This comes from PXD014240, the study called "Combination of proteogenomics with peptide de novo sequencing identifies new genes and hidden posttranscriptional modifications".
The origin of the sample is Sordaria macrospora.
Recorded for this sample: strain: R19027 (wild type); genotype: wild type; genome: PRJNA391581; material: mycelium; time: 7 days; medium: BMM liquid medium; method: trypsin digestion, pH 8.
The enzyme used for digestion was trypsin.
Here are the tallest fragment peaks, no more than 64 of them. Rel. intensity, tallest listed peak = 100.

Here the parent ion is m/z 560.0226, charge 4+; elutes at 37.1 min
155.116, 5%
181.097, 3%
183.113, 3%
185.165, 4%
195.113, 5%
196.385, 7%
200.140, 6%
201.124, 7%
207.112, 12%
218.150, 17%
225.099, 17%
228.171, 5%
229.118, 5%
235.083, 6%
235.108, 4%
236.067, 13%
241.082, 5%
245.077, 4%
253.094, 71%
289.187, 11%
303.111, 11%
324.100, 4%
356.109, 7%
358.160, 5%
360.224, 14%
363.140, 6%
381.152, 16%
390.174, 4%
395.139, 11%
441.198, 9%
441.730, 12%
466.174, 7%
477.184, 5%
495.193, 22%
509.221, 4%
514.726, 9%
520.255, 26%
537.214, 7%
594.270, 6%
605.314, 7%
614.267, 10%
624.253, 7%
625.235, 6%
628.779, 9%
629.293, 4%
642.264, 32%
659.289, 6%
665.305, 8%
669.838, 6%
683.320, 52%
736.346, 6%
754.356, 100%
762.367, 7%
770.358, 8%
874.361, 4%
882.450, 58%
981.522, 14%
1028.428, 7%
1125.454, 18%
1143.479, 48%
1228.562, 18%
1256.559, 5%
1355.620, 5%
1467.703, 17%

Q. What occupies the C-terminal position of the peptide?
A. Lysine, i.e. K.

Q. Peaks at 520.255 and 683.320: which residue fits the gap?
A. The gap amounts to 163.065; the matching residue is tyrosine (Y) at residue mass 163.063.

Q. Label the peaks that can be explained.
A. 218.15 (y2 +AK); 289.19 (y3 +A); 360.22 (y4 +A); 520.26 (y5 +C(+57.02)); 683.32 (y6 +Y); 754.36 (y7 +A); 882.45 (y8 +K); 441.73 (y8++); 981.52 (y9 +V); 605.31 (y11++ +DI); 669.84 (y12++ +E); 1467.70 (y13 +E); 253.09 (b2 +DH); 381.15 (b3 +Q); 495.19 (b4 +N); 642.26 (b5 +F); 770.36 (b6 +K); 514.73 (b8++ +EE); 1143.48 (b9 +D); 1256.56 (b10 +I); 628.78 (b10++); 1355.62 (b11 +V); 200.14 (y2-H2O); 201.12 (y2-NH3); 235.08 (b2-H2O); 363.14 (b3-H2O); 477.18 (b4-H2O); 624.25 (b5-H2O); 625.24 (b5-NH3); 441.20 (b7-H2O++); 1125.45 (b9-H2O); 225.10 (a2); 614.27 (a5); 1228.56 (a10); 207.11 (internal AY-CO); 228.17 (internal VK); 229.12 (internal DI); 235.11 (internal AY); 245.08 (internal ED); 303.11 (internal C(+57.02)AA); 324.10 (internal YC(+57.02)); 358.16 (internal EDI); 390.17 (internal QNF); 395.14 (internal AYC(+57.02)); 466.17 (internal AYC(+57.02)A)

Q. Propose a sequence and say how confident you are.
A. DHQNFKEEDIVKAYC(+57.02)AAAK, 99%